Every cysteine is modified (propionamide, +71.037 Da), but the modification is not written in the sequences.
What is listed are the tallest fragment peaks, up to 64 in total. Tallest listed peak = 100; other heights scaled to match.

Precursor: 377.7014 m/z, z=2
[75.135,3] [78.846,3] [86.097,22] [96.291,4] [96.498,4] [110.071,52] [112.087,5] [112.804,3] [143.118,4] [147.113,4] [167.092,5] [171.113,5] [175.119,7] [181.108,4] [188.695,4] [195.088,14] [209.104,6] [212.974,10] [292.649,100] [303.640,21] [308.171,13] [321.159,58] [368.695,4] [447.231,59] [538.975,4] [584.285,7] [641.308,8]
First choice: LGHASNR, probability 0.95
Molecular formula: C30H51N13O10
Mass error: +0.1 ppm
Intensity explained: 86%
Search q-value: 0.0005
Measured neutral mass: 753.388 Da
Peaks accounted for: 86.097: imm. L/I | 110.071: imm. H | 112.087: imm. R-NH3 | 143.118: a2 | 167.092: int. GH-CO | 171.113: b2 | 175.119: y1 | 181.108: int. HA-CO | 195.088: int. GH | 209.104: int. HA | 292.649: y5++ | 308.171: b3 | 321.159: y6++ | 368.695: prec-H2O++ | 447.231: y4 | 584.285: y5 | 641.308: y6

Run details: Species: Bos taurus. Recorded for this sample: strain: German Holstein; material: kidney cortex and medulla; medium: total mixed ration, 15% crude protein. Peptides were produced with trypsin as the protease. Spectra from Q Exactive HF.